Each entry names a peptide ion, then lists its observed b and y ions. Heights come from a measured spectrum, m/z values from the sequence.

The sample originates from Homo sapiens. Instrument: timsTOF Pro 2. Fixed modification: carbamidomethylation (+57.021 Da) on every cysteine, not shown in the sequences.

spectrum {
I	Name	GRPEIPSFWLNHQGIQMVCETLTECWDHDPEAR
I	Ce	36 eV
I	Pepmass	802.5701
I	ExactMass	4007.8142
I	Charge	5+
# m/z	I(rel) [%]	annotation
246.156	20	y2
325.685	73	b6 2+
369.201	50	b7 2+
375.199	42	y3
440.225	24	b4
442.735	71	b8 2+
472.251	82	y4
535.775	92	b9 2+
553.309	83	b5
587.278	47	y5
592.317	36	b10 2+
593.241	55	y9 2+
649.338	24	b11 2+
650.362	48	b6
657.762	11	y10 2+
708.286	60	y11 2+
717.867	11	b12 2+
724.337	11	y6
737.394	45	b7
764.828	42	y12 2+
781.897	11	b13 2+
810.408	29	b14 2+
815.352	11	y13 2+
839.364	38	y7
866.950	68	b15 2+
879.873	65	y14 2+
884.462	10	b8
930.979	100	b16 2+
959.888	65	y15 2+
996.499	70	b17 2+
1009.423	38	y16 2+
1025.443	11	y8
1046.033	55	b18 2+
1070.542	10	b9
1074.943	30	y17 2+
1183.626	12	b10
1185.474	25	y9
1314.517	11	y10
1415.564	10	y11
1528.649	42	y12
}

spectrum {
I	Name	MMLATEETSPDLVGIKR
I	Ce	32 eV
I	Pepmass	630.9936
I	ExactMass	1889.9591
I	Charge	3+
# m/z	I(rel) [%]	annotation
263.088	19	b2
303.214	20	y2
376.172	100	b3
416.298	46	y3
473.319	58	y4
543.319	21	y10 2+
572.388	10	y5
607.841	89	y11 2+
672.362	65	y12 2+
685.472	74	y6
722.886	79	y13 2+
758.404	83	y14 2+
897.552	86	y8
984.584	10	y9
1085.631	19	y10
1214.674	19	y11
1343.717	12	y12
}

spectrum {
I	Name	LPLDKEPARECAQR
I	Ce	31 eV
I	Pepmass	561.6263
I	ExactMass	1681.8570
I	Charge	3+
# m/z	I(rel) [%]	annotation
303.178	16	y2
410.198	15	y6 2+
439.255	48	b4
494.243	72	y8 2+
534.245	6	y4
558.764	32	y9 2+
575.317	16	b10 2+
622.812	100	y10 2+
663.288	6	y5
680.325	61	y11 2+
690.851	30	b12 2+
736.867	73	y12 2+
785.394	37	y13 2+
987.479	7	y8
1116.521	6	y9
}

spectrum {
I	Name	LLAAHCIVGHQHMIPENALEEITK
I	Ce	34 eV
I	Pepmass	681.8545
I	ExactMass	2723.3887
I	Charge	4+
# m/z	I(rel) [%]	annotation
248.160	37	y2
298.213	34	b3
361.245	18	y3
369.250	23	b4
459.251	50	y8 2+
490.287	28	y4
572.298	82	y10 2+
600.819	34	b11 2+
619.330	100	y5
669.348	50	b12 2+
732.414	30	y6
734.869	60	b13 2+
779.423	35	b7
791.411	28	b14 2+
803.451	24	y7
878.492	30	b8
904.458	46	b16 2+
917.494	19	y8
923.959	32	y16 2+
961.480	49	b17 2+
996.998	23	b18 2+
1046.536	7	y9
1143.589	7	y10
1200.631	19	b11
1468.730	34	b13
}

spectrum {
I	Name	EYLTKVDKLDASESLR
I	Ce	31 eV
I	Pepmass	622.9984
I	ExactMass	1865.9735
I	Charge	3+
# m/z	I(rel) [%]	annotation
375.235	89	y3
406.197	10	b3
504.278	50	y4
507.245	10	b4
509.780	71	y9 2+
545.811	100	b9 2+
567.293	10	y10 2+
591.310	46	y5
603.324	52	b10 2+
616.828	43	y11 2+
635.340	24	b5
662.347	80	y6
680.875	39	y12 2+
731.399	54	y13 2+
734.408	60	b6
777.374	36	y7
787.941	22	y14 2+
890.458	15	y8
1018.553	71	y9
1090.614	80	b9
1133.580	27	y10
1232.648	13	y11
1276.678	40	b11
}

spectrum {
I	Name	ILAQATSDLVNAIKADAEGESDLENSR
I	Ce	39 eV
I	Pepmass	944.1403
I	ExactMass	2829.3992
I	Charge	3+
# m/z	I(rel) [%]	annotation
497.308	32	b5
1117.033	48	y21 2+
1167.556	100	y22 2+
1267.104	85	y24 2+
1392.587	58	y13
1633.766	15	y15
}

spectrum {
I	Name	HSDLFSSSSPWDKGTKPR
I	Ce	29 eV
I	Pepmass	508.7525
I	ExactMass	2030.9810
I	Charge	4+
# m/z	I(rel) [%]	annotation
272.172	47	y2
340.125	62	b3
400.267	13	y3
401.233	28	y7 2+
453.209	100	b4
494.272	62	y8 2+
501.314	56	y4
542.799	99	y9 2+
558.336	32	y5
586.315	42	y10 2+
600.278	57	b5
629.831	41	y11 2+
673.347	35	y12 2+
686.431	56	y6
687.310	32	b6
716.863	47	y13 2+
774.342	15	b7
801.458	15	y7
987.537	15	y8
1084.590	23	y9
1258.654	7	y11
}